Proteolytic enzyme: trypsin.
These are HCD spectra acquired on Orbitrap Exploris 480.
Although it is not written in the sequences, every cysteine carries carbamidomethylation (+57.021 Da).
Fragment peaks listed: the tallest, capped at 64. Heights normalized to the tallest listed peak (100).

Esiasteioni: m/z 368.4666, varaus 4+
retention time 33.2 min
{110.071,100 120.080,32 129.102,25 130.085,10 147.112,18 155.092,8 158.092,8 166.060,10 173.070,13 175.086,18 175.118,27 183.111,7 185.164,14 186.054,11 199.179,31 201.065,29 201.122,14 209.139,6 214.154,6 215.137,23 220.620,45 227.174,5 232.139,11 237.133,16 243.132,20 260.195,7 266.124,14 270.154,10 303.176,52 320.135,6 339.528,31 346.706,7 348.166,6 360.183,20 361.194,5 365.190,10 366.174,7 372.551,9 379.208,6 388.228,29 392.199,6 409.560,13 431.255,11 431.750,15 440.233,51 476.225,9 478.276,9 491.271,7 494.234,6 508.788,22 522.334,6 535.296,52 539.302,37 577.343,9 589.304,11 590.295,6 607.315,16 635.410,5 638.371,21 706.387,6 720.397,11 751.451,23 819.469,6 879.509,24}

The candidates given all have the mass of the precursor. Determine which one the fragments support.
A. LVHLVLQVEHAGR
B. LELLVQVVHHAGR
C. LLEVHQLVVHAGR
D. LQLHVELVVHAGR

C fits best.

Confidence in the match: very high, 99%
Fragment annotation: 175.118 y1, 232.139 y2, 303.176 y3, 440.233 y4, 220.620 y4++, 539.302 y5, 270.154 y5++, 638.371 y6, 751.451 y7, 879.509 y8, 508.788 y9++, 339.528 y9+++, 372.551 y10+++, 227.174 b2, 720.397 b6, 158.092 y1-NH3, 431.750 y8-NH3++, 199.179 a2, 209.139 int. VH-CO, 215.137 int. LE-CO, 237.133 int. VH, 243.132 int. LE, 266.124 int. HQ, 348.166 int. EVH-H2O, 365.190 int. VHQ, 366.174 int. EVH, 379.208 int. HQL, 478.276 int. VHQL, 494.234 int. EVHQ, 110.071 imm(H)